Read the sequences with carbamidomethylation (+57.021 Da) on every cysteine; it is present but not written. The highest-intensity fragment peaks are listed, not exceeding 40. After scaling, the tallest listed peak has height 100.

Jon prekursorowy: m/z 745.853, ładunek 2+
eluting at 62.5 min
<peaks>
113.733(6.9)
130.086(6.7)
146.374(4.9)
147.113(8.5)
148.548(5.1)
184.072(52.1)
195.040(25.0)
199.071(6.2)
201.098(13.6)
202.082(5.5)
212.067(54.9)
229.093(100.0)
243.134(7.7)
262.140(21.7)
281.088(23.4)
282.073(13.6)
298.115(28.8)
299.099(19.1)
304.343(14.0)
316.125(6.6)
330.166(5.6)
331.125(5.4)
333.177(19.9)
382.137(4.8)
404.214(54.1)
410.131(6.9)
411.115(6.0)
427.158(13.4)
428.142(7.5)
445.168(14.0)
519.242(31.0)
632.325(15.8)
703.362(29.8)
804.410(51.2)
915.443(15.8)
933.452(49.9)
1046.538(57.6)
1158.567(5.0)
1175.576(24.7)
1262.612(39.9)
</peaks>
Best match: NNSELETALDAADK, very high, 99%
PTMs: none | Elemental formula: C60H99N17O27 | Matched intensity: 86% | Cleavages seen: 12 of 13 | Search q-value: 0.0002 | Precursor neutral mass: 1489.691 Da | Order taken from the database: none
Fragment matches: 130.086 [y1-NH3], 147.113 [y1], 184.072 [internal NS-H2O], 201.098 [a2], 202.082 [internal NS], 212.067 [b2-NH3], 229.093 [b2], 243.134 [internal EL], 262.140 [y2], 298.115 [b3-H2O], 299.099 [b3-NH3], 316.125 [b3], 330.166 [internal SEL], 331.125 [internal NSE], 333.177 [y3], 404.214 [y4], 427.158 [b4-H2O], 428.142 [b4-NH3], 445.168 [b4], 519.242 [y5], 632.325 [y6], 703.362 [y7], 804.410 [y8], 915.443 [y9-H2O], 933.452 [y9], 1046.538 [y10], 1175.576 [y11], 1262.612 [y12]

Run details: Digestion: trypsin. Mass spectrometer used: Q Exactive.